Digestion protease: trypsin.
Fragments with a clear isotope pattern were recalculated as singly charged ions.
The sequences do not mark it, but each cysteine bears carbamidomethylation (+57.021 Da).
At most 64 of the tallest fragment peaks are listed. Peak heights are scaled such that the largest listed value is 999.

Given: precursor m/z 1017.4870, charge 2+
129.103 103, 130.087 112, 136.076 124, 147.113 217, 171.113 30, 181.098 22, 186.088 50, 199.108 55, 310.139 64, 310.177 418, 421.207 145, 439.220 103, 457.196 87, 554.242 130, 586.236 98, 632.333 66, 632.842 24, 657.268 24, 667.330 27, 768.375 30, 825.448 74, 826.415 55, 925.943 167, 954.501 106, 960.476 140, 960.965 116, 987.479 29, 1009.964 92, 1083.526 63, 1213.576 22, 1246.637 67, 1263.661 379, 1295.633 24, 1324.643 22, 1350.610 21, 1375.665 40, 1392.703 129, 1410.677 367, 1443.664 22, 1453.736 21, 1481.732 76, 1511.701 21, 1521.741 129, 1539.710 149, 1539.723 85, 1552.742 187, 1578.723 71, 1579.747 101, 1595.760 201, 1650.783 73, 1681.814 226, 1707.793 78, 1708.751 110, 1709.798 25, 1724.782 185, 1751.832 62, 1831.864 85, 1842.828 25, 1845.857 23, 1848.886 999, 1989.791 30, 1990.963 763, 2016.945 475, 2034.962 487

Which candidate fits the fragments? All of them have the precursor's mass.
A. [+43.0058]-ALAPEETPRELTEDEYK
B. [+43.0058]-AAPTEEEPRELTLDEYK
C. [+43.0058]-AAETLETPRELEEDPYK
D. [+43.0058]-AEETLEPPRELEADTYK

Answer: B ([+43.0058]-AAPTEEEPRELTLDEYK). For the b and y ions, the match counts are 7 for A, 17 for B, 6 for C and 4 for D.

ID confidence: probable
Fragment annotation:
129.103 → y(1)-H2O
130.087 → y(1)-NH3
136.076 → imm. Y
147.113 → y(1)
171.113 → PT-CO internal
181.098 → PT-H2O internal
186.088 → b(2)
199.108 → PT internal
310.177 → y(2)
421.207 → y(3)-H2O
439.220 → y(3)
457.196 → PTEE internal
554.242 → y(4)
586.236 → PTEEE internal
632.333 → y(10) 2+
667.330 → y(5)
768.375 → y(6)
960.476 → y(16) 2+
1246.637 → y(10)-NH3
1263.661 → y(10)
1350.610 → b(12)-NH3
1375.665 → y(11)-NH3
1392.703 → y(11)
1521.741 → y(12)
1578.723 → b(14)-NH3
1595.760 → b(14)
1650.783 → y(13)
1707.793 → b(15)-NH3
1724.782 → b(15)
1751.832 → y(14)
1831.864 → y(15)-NH3
1848.886 → y(15)